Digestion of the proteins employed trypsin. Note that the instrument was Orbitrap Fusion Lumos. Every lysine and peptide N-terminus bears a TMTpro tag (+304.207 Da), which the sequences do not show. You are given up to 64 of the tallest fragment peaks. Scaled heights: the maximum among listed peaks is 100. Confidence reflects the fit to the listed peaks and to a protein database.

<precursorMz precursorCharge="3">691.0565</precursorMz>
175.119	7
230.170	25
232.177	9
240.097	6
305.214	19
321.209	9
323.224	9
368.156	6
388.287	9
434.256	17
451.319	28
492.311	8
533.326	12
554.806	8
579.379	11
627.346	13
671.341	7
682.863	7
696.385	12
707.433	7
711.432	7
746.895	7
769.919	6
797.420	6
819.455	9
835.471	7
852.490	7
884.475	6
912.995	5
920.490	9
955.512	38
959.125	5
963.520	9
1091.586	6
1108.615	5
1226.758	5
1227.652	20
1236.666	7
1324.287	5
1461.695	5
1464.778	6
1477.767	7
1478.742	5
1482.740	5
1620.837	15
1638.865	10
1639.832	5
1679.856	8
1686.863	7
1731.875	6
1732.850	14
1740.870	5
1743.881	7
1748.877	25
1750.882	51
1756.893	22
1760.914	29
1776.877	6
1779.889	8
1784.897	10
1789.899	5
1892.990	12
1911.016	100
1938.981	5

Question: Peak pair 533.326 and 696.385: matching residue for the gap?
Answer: Observed difference: 163.059. Matching residue: tyrosine (Y). Residue mass: 163.063.

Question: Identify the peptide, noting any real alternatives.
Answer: EVYRQQQQQQK (secure)

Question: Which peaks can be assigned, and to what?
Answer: 451.319 is y1 | 579.379 is y2 | 707.433 is y3 | 769.919 is y9^2 | 819.455 is y10^2 | 434.256 is b1 | 533.326 is b2 | 696.385 is b3 | 852.490 is b4 | 1108.615 is b6 | 554.806 is b6^2 | 1236.666 is b7 | 682.863 is b8^2 | 746.895 is b9^2 | 1620.837 is b10 | 963.520 is b5-NH3 | 1091.586 is b6-NH3 | 305.214 is intact tag

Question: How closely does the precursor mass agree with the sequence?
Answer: m/z (calc) = 691.0562; error = +0.5 ppm.

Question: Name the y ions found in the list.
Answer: y1, y2, y3, y9 and y10.

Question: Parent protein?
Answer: Heterogeneous nuclear ribonucleoprotein D-like (Hnrnpdl, Q9Z130), residues 193 to 203.